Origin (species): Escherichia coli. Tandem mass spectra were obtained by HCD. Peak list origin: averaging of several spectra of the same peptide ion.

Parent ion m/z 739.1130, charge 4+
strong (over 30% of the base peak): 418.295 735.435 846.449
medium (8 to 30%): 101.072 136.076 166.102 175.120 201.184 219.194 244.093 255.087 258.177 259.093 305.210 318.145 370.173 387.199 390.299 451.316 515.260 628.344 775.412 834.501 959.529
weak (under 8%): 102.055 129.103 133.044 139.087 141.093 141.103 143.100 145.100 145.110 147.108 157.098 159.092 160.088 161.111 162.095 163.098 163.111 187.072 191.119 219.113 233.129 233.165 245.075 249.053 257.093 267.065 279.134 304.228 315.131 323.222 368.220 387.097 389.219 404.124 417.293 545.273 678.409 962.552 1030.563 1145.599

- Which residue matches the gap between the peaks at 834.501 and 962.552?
  Difference 128.051, in line with glutamine (Q) (residue mass 128.059).

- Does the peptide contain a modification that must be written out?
  Yes. Present: an iTRAQ 8-plex tag on the N-terminus and carbamidomethylation on C12.

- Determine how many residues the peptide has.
  23 amino acid residues.

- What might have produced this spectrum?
  [iTRAQ8plex]-LPYGVQADEQDC[Carbamidomethyl]QDAIAFIQPDR (prob. 0.99)

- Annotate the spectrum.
  101.072 = imm Q, 102.055 = imm E, 129.103 = int. GV-CO, 133.044 = imm C(cam), 136.076 = imm Y, 157.098 = int. GV, 175.120 = y1, 187.072 = int. AD, 191.119 = int. AF-CO, 219.113 = int. AF, 244.093 = int. QD, 245.075 = int. DE, 305.210 = intact tag, 315.131 = int. QAD, 318.145 = int. PYG, 370.173 = y3-NH3, 387.199 = y3, 389.219 = int. FIQ, 390.299 = a1, 404.124 = int. QDC[Carbamidomethyl], 418.295 = b1, 515.260 = y4, 545.273 = int. PYGVQ, 628.344 = y5, 678.409 = b3, 735.435 = b4, 775.412 = y6, 834.501 = b5, 846.449 = y7, 959.529 = y8, 962.552 = b6, 1030.563 = y9, 1145.599 = y10

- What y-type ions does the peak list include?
  y1, y3, y4, y5, y6, y7, y8, y9 and y10.

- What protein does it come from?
  NH(3)-dependent NAD(+) synthetase (nadE, P18843), residues 83 to 105.

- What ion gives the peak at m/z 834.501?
  m/z 834.501 is labelled b5, which refers to the first 5 residues (LPYGV), charge 1+.

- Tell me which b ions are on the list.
  b1, b3, b4, b5 and b6.